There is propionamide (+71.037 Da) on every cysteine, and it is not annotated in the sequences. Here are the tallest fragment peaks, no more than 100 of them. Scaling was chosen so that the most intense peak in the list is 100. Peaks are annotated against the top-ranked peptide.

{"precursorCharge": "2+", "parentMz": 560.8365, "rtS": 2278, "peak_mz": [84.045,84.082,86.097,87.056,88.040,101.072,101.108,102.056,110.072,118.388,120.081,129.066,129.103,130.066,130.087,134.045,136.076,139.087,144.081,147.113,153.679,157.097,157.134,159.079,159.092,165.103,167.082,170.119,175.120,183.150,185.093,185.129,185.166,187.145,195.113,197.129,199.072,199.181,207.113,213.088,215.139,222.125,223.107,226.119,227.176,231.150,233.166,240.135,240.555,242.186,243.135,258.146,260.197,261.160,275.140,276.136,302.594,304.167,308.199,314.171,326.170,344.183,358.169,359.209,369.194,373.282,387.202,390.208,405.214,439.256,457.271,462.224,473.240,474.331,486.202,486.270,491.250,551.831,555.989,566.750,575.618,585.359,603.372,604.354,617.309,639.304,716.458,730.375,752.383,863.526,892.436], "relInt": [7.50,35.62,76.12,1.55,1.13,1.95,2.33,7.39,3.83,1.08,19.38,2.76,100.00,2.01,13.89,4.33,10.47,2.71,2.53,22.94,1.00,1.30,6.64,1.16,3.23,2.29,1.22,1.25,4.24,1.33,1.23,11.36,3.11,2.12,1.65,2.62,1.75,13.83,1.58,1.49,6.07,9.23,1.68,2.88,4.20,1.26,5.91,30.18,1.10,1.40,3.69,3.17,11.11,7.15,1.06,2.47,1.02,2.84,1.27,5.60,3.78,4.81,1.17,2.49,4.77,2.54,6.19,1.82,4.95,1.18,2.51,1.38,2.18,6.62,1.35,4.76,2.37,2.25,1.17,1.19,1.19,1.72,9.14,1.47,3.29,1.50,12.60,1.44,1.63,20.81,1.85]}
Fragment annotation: 129.103 -> y1-H2O, 86.097 -> immonium L/I, 84.082 -> immonium K-NH3, 240.135 -> b2-H2O, 147.113 -> y1, 863.526 -> y7, 120.081 -> immonium F, 130.087 -> y1-NH3, 199.181 -> internal LI-CO, 716.458 -> y6, 260.197 -> y2, 603.372 -> y5, 84.045 -> immonium E-H2O, 102.056 -> immonium E, 261.160 -> internal FI, 474.331 -> y4, 387.202 -> b3-H2O, 215.139 -> internal TL, 233.166 -> internal FI-CO, 405.214 -> b3, 344.183 -> internal IET, 227.176 -> internal LI, 326.170 -> internal IET-H2O, 243.135 -> internal IE, 258.146 -> b2, 197.129 -> internal TL-H2O, 373.282 -> y3, 491.250 -> internal FIET, 101.108 -> a1, 551.831 -> precursor-H2O++, 187.145 -> internal TL-CO, 585.359 -> y5-H2O, 730.375 -> b6-H2O, 242.186 -> y2-H2O
Putative IDs:
1. KEFIETLIK (confidence 60%)
2. KEIFETLIK (confidence 15%)
3. anything else (confidence 25%)
Measured neutral mass: 1119.658 Da

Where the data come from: Organism(s): Homo sapiens. Conditions of this sample: material: primary hepatic stellate cells; treatment: vehicle (PBS); time: 1 h; extract: anti-His tag co-immunoprecipitation. Proteins were proteolysed with trypsin. Spectra were recorded on Orbitrap Fusion using HCD fragmentation.